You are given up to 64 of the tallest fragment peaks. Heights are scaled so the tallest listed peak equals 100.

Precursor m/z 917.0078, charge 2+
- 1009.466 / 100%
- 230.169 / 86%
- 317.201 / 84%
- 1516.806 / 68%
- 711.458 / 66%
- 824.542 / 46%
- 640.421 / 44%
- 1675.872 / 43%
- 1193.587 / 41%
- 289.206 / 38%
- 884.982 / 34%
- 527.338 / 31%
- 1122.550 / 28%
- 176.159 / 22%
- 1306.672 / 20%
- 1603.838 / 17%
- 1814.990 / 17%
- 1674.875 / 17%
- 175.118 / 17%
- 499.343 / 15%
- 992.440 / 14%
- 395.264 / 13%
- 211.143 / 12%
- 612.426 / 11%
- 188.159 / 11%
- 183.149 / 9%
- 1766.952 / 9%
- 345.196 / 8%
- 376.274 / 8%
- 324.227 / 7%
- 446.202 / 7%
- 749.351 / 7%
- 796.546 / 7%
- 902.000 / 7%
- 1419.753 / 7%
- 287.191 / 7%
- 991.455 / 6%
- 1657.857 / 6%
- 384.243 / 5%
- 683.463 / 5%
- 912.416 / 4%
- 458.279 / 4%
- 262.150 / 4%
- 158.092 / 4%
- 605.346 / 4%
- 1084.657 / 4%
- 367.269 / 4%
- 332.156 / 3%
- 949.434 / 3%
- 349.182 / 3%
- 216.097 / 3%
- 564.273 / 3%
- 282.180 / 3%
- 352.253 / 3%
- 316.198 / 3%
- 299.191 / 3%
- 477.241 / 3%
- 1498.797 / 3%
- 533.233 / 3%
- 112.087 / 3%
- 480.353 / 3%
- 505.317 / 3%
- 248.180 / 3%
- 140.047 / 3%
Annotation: 175.12: y(1), 262.15: y(2), 349.18: y(3), 477.24: y(4), 564.27: y(5), 749.35: y(7), 912.42: y(8), 1009.47: y(9), 1122.55: y(10), 1193.59: y(11), 1306.67: y(12), 1419.75: y(13), 1516.81: y(14), 317.20: b(1), 527.34: b(3), 640.42: b(4), 711.46: b(5), 824.54: b(6), 1084.66: b(8), 158.09: y(1)-NH3, 332.16: y(3)-NH3, 991.46: y(9)-H2O, 992.44: y(9)-NH3, 1498.80: y(14)-H2O, 289.21: a(1), 499.34: a(3), 612.43: a(4), 683.46: a(5), 796.55: a(6), 183.15: PL-CO internal, 211.14: PL internal, 216.10: QS internal, 282.18: ALP internal, 324.23: PLL internal, 395.26: PLLA internal, 446.20: PYGQ internal, 533.23: PYGQS internal, 112.09: R-NH3 immonium, 230.17: whole tag
Candidate: (+229.16)-SPLLALPYGQSQSSR [99%]
PTMs: a TMT 6/10/11-plex tag on the N-terminus | Monoisotopic mass: 1831.9995 Da | Mass error: +0.8 ppm | Cleavages seen: 13 of 14 | Measured neutral mass: 1832.001 Da

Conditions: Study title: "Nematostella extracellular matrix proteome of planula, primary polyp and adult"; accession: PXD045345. Biological source: Nematostella vectensis. Conditions of this sample: material: decellularized mesoglea (extracellular matrix). Protease for the digest: trypsin. Which instrument? Q Exactive.